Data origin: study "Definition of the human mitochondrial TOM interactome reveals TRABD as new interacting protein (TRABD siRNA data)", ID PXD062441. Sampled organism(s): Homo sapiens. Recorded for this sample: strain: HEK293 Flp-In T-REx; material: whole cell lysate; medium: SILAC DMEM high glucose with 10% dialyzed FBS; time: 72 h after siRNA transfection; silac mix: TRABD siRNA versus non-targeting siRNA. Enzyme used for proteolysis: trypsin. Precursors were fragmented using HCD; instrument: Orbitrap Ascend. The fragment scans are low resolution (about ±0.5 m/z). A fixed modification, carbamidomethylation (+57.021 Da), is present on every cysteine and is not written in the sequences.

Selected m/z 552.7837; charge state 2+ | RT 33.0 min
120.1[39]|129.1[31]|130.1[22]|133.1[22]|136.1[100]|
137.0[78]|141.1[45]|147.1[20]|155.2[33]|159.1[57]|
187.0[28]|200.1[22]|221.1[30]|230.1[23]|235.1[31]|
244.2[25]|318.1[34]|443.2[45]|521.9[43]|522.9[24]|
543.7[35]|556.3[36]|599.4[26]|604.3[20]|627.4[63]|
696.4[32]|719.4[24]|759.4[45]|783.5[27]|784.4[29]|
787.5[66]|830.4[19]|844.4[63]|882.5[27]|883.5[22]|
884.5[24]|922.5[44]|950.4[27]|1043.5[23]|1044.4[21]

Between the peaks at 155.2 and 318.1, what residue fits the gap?
With a residue mass of 163.1, tyrosine (Y) matches the gap of 162.9.

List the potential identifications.
R[Label:13C(6)15N(4)]FEIACYK[Label:13C(6)15N(2)]
Chance of being right: 0.99

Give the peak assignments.
y_1 155.2
y_2 318.1
b_3 443.2
b_4 556.3
b_5 627.4
b_6 787.5
b_7 950.4
a_5 599.4
p-H2O++ 543.7
F immonium 120.1
Y immonium 136.1